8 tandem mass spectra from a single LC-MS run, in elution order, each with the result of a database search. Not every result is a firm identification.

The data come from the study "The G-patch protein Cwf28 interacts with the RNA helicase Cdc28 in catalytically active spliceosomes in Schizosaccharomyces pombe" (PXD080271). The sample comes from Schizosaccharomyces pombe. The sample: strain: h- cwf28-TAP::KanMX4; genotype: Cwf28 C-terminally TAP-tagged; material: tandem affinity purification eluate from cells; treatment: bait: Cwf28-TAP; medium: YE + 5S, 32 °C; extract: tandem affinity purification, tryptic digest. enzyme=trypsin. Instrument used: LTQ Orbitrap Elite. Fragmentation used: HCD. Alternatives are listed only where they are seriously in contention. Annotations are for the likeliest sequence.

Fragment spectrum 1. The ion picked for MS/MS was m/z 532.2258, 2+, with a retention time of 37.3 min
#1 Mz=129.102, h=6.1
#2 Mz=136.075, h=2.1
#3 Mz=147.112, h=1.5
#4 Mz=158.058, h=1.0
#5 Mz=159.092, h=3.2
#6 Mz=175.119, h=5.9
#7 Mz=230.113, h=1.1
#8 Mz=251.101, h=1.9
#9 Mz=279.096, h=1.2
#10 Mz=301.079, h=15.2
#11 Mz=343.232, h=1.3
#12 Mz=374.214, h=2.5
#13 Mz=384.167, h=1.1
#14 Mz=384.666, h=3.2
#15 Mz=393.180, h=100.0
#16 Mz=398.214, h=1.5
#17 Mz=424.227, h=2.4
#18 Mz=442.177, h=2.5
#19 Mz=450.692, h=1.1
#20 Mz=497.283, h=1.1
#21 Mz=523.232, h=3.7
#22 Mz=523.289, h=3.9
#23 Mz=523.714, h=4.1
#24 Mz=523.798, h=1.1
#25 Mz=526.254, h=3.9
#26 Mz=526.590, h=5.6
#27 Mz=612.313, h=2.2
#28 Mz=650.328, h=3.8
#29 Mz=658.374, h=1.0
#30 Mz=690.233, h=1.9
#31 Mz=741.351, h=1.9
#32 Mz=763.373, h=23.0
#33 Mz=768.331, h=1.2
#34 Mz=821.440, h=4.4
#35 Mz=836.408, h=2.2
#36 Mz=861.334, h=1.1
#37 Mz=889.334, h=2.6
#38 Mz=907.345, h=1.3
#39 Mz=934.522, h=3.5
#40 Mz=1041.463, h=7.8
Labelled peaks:
| m/z | ion |
|---|---|
| 175.119 | y1 |
| 374.214 | y3 |
| 763.373 | y6 |
| 450.692 | y7 2+ |
| 301.079 | b2 |
| 690.233 | b5 |
| 889.334 | b7 |
| 442.177 | y7-NH3 2+ |
| 861.334 | a7 |
| 523.714 | parent-NH3 2+ |
| 136.075 | imm(Y) |
ID: YDPYEQAR + a sodium ion in place of a proton (+21.982 Da) (site open)
Estimated confidence: 0.90
From protein: Elongator complex protein 3 (elp3, O14023)
Precursor neutral mass: 1062.437 Da

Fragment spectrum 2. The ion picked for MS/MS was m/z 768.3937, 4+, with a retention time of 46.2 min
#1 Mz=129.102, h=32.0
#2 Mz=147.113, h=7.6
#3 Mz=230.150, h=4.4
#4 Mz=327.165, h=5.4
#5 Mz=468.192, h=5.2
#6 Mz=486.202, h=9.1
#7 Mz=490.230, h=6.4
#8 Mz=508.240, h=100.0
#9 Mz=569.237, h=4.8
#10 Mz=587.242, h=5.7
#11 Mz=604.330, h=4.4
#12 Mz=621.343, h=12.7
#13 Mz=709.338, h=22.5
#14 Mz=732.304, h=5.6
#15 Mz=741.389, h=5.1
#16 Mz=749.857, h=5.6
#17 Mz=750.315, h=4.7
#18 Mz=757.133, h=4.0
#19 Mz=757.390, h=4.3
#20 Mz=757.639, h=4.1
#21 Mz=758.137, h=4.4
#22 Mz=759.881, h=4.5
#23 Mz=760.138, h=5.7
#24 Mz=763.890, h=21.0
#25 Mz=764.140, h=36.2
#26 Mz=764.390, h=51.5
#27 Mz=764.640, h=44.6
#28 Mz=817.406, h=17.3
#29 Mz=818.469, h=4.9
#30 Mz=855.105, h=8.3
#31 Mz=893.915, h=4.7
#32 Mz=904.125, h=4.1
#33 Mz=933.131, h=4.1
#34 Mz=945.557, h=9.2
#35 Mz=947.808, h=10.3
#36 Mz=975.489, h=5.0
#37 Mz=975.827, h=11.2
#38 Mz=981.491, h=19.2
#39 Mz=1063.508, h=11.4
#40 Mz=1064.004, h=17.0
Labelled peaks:
| m/z | ion |
|---|---|
| 147.113 | y1 |
| 604.330 | y5 |
| 741.389 | y6 |
| 749.857 | y13 2+ |
| 893.915 | y16 2+ |
| 1063.508 | y19 2+ |
| 709.338 | y19 3+ |
| 817.406 | y22 3+ |
| 855.105 | y23 3+ |
| 904.125 | y24 3+ |
| 947.808 | y25 3+ |
| 981.491 | y26 3+ |
| 230.150 | b2 |
| 621.343 | b5 |
| 945.557 | b8 |
| 975.489 | b26 3+ |
| 129.102 | y1-H2O |
| 763.890 | parent-H2O 4+ |
| 764.140 | parent-NH3 4+ |
| 764.390 | parent-NH3 4+ isotope |
| 764.640 | parent-NH3 4+ 2nd isotope |
| 975.827 | b26 3+ isotope |
| 1064.004 | y19 2+ isotope |
ID: KTMFLPVKPLESNSALNSQ(+0.98)NEHTEVQK
Estimated confidence: 0.30
Competing matches: KTMFLPVKPLESNSALNSQN(+0.98)EHTEVQK [0.25]; KTMFLPVKPLESNSALN(+0.98)SQNEHTEVQK [0.20]; KTMFLPVKPLESN(+0.98)SALNSQNEHTEVQK [0.10]; none of these [0.15]
The fragments leave the site open.
From protein: Pre-mRNA-splicing factor cwf28 (cwf28, O43031)
Precursor neutral mass: 3069.546 Da

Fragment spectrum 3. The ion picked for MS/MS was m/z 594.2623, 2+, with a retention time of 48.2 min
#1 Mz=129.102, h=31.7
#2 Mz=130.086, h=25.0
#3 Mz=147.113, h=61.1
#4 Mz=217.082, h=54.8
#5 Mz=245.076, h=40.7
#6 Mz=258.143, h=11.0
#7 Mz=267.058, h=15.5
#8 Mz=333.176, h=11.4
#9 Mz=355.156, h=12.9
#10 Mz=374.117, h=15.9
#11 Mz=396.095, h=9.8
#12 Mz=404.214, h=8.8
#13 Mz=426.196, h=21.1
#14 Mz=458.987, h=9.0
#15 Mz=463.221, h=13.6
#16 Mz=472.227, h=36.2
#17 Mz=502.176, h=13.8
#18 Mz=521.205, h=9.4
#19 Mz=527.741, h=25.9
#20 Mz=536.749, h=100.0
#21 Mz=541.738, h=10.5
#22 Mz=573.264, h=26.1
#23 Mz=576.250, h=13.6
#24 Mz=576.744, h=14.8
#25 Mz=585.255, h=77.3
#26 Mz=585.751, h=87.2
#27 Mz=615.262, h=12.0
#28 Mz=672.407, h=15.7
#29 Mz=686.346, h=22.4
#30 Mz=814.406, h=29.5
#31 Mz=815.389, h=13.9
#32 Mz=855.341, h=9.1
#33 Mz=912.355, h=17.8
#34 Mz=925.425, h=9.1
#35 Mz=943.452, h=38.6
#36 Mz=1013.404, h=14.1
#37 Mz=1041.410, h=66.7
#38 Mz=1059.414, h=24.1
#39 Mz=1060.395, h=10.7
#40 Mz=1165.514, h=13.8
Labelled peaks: nothing assigned
ID: no confident match
Precursor neutral mass: 1186.510 Da

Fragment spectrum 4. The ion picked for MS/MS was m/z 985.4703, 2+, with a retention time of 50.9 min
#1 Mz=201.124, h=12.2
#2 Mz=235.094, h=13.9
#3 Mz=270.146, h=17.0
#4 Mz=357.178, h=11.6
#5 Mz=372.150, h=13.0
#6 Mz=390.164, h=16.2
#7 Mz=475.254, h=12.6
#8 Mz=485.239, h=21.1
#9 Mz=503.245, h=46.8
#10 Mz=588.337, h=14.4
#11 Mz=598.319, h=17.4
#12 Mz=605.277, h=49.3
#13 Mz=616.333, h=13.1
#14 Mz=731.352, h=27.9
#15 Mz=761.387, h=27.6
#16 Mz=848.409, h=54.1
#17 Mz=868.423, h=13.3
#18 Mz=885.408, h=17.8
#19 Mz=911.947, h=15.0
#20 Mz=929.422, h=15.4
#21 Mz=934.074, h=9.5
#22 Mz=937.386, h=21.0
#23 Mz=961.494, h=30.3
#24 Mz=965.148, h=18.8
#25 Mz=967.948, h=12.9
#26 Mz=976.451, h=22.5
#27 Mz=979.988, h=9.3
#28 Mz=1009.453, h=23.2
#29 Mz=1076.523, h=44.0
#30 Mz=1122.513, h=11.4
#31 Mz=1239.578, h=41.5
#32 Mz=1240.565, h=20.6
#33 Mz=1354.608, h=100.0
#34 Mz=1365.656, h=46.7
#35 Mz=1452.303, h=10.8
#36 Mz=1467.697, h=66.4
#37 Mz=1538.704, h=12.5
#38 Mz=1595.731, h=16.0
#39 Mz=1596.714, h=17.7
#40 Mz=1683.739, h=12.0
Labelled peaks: nothing assigned
ID: no peptide assigned
Precursor neutral mass: 1968.926 Da

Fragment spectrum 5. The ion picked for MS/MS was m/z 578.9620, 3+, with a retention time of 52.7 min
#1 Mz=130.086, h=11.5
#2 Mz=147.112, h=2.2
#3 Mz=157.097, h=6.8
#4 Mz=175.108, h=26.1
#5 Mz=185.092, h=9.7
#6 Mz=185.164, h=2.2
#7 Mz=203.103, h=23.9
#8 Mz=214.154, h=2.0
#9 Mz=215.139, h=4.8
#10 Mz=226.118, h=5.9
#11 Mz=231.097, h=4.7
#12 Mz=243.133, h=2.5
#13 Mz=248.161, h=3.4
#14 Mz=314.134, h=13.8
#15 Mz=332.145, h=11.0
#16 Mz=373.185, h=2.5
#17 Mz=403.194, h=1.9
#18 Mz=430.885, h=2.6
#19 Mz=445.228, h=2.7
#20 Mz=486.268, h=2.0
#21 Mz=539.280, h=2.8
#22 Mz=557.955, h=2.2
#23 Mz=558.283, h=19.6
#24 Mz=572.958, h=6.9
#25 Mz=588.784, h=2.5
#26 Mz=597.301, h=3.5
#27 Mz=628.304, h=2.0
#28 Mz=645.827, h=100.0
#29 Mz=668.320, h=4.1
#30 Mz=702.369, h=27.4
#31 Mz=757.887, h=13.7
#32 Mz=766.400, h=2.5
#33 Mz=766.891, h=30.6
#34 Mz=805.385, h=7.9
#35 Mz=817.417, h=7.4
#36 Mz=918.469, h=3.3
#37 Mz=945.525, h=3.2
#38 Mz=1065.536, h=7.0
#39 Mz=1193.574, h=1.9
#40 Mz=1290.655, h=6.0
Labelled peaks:
| m/z | ion |
|---|---|
| 147.112 | y1 |
| 248.161 | y2 |
| 539.280 | y5 |
| 668.320 | y6 |
| 805.385 | y7 |
| 403.194 | y7 2+ |
| 918.469 | y8 |
| 1065.536 | y9 |
| 597.301 | y10 2+ |
| 1290.655 | y11 |
| 645.827 | y11 2+ |
| 702.369 | y12 2+ |
| 766.891 | y13 2+ |
| 203.103 | b2 |
| 332.145 | b3 |
| 445.228 | b4 |
| 817.417 | b7 |
| 130.086 | y1-NH3 |
| 588.784 | y10-NH3 2+ |
| 757.887 | y13-H2O 2+ |
| 185.092 | b2-H2O |
| 314.134 | b3-H2O |
| 175.108 | a2 |
| 572.958 | parent-H2O 3+ |
| 215.139 | internal-Q(+0.98)L-CO |
| 226.118 | internal-PQ |
| 231.097 | internal-TQ(+0.98) |
| 243.133 | internal-Q(+0.98)L |
| 373.185 | internal-PQF |
| 486.268 | internal-LPQF |
ID: TTQ(+0.98)LPQFLHEAGYTK
Estimated confidence: 0.99
Modifications: deamidation on Q3
Precursor mass error: +1.0 ppm
Matched intensity: 89%
Cleavages seen: 11 of 14
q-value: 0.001
From protein: Pre-mRNA-splicing factor ATP-dependent RNA helicase-like protein cdc28 (cdc28, Q10752)
Precursor neutral mass: 1733.864 Da

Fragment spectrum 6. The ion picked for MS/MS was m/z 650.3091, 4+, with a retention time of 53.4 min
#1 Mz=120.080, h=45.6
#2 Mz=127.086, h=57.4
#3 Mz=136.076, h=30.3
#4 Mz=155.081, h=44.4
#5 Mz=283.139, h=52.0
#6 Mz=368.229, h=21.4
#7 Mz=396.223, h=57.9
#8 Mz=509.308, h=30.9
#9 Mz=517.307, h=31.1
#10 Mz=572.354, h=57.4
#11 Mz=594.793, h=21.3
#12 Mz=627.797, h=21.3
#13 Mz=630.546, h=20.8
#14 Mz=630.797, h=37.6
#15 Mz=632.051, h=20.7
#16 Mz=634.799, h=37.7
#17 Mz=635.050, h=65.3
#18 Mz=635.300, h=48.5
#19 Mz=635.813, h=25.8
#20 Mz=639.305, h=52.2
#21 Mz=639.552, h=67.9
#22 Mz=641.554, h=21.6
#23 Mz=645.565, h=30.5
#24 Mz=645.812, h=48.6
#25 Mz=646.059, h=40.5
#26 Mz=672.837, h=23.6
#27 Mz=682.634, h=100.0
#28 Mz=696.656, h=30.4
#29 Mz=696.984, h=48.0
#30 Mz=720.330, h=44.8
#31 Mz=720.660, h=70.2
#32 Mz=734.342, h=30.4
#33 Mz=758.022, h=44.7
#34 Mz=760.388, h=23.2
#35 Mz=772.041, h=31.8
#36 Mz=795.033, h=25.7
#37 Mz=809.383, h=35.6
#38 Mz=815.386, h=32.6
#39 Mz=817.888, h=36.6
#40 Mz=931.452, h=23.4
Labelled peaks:
| m/z | ion |
|---|---|
| 517.307 | y4 |
| 760.388 | y6 |
| 594.793 | y9 2+ |
| 672.837 | y11 2+ |
| 815.386 | y21 3+ |
| 155.081 | b2 |
| 283.139 | b3 |
| 396.223 | b4 |
| 509.308 | b5 |
| 635.813 | y10-NH3 2+ |
| 127.086 | a2 |
| 368.229 | a4 |
| 645.812 | parent-H2O 4+ |
| 646.059 | parent-NH3 4+ |
| 120.080 | imm(F) |
| 136.076 | imm(Y) |
ID: GPQLITGFSAEEGVHYQNETIQR + an aluminium ion in place of three protons (+23.958 Da) (site open)
Estimated confidence: 0.40
Competing matches: none of these [0.60]
Precursor neutral mass: 2597.207 Da

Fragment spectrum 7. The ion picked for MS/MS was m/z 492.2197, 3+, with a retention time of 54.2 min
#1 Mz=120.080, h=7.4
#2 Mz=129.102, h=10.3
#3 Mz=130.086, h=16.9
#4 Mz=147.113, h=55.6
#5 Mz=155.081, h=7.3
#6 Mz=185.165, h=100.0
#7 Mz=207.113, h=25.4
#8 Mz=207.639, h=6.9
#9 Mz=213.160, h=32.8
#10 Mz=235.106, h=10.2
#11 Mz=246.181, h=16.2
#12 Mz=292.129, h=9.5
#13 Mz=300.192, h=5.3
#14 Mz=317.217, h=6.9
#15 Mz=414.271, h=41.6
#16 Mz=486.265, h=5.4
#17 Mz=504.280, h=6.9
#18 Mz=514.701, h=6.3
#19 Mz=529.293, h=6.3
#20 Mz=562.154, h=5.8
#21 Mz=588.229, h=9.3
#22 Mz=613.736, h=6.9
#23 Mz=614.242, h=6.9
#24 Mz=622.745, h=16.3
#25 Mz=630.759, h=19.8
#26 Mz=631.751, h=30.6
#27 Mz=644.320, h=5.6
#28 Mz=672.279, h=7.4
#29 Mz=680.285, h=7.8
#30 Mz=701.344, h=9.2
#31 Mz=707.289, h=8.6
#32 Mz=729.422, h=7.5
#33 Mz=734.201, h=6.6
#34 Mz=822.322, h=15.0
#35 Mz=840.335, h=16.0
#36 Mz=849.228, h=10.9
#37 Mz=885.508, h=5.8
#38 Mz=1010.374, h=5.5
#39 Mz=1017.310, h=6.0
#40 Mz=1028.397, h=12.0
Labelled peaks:
| m/z | ion |
|---|---|
| 147.113 | y1 |
| 246.181 | y2 |
| 317.217 | y3 |
| 414.271 | y4 |
| 207.639 | y4 2+ |
| 529.293 | y5 |
| 644.320 | y6 |
| 701.344 | y7 |
| 840.335 | y8 |
| 1028.397 | y10 |
| 514.701 | y10 2+ |
| 588.229 | y11 2+ |
| 631.751 | y12 2+ |
| 213.160 | b2 |
| 300.192 | b3 |
| 504.280 | b5 |
| 129.102 | y1-H2O |
| 130.086 | y1-NH3 |
| 822.322 | y8-H2O |
| 1010.374 | y10-H2O |
| 622.745 | y12-H2O 2+ |
| 672.279 | y13-H2O 2+ |
| 486.265 | b5-H2O |
| 185.165 | a2 |
| 207.113 | internal-SF-CO |
| 235.106 | internal-SF |
| 292.129 | internal-SFG |
| 120.080 | imm(F) |
ID: LVSFGMDGDDPAVK, carrying an aluminium ion in place of three protons (+23.958 Da) at an undetermined site
Estimated confidence: 0.90
From protein: Pre-mRNA-splicing factor ATP-dependent RNA helicase-like protein cdc28 (cdc28, Q10752)
Precursor neutral mass: 1473.637 Da

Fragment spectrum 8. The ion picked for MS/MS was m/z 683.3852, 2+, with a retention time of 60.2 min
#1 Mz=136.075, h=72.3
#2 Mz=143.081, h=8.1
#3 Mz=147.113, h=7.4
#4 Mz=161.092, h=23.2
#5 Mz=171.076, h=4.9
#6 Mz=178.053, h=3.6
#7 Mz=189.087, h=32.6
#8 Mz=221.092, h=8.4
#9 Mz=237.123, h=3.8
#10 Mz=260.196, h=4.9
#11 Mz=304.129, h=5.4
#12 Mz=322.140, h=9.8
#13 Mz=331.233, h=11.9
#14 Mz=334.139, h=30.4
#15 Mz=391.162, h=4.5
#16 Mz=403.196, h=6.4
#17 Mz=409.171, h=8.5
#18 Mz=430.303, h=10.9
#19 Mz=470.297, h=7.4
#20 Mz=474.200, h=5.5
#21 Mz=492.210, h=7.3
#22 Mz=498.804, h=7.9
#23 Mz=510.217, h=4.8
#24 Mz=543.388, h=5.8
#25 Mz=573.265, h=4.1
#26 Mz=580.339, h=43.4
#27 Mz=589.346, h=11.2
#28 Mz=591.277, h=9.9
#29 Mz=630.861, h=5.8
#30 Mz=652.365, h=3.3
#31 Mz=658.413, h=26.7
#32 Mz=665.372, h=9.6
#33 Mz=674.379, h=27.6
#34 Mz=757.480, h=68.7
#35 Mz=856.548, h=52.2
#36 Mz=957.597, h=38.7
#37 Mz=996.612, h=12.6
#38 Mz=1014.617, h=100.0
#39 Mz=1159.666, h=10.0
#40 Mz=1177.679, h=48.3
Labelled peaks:
| m/z | ion |
|---|---|
| 147.113 | y1 |
| 260.196 | y2 |
| 331.233 | y3 |
| 430.303 | y4 |
| 543.388 | y5 |
| 658.413 | y6 |
| 757.480 | y7 |
| 856.548 | y8 |
| 957.597 | y9 |
| 1014.617 | y10 |
| 1177.679 | y11 |
| 589.346 | y11 2+ |
| 189.087 | b2 |
| 409.171 | b4 |
| 510.217 | b5 |
| 470.297 | y9-H2O 2+ |
| 996.612 | y10-H2O |
| 498.804 | y10-H2O 2+ |
| 1159.666 | y11-H2O |
| 580.339 | y11-H2O 2+ |
| 630.861 | y12-H2O 2+ |
| 171.076 | b2-H2O |
| 334.139 | b3-H2O |
| 391.162 | b4-H2O |
| 492.210 | b5-H2O |
| 591.277 | b6-H2O |
| 161.092 | a2 |
| 674.379 | parent-H2O 2+ |
| 221.092 | internal-YG |
| 304.129 | internal-TYG-H2O |
| 322.140 | internal-TYG |
| 136.075 | imm(Y) |
ID: STYGTVVDIVALK
Estimated confidence: 0.99
Modifications: none
Precursor mass error: +0.5 ppm
Matched intensity: 94%
Cleavages seen: 11 of 12
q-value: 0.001
From protein: Probable U2 small nuclear ribonucleoprotein B'' (msl1, Q7LL14)
Precursor neutral mass: 1364.756 Da
Cleavage: one end was not made by the enzyme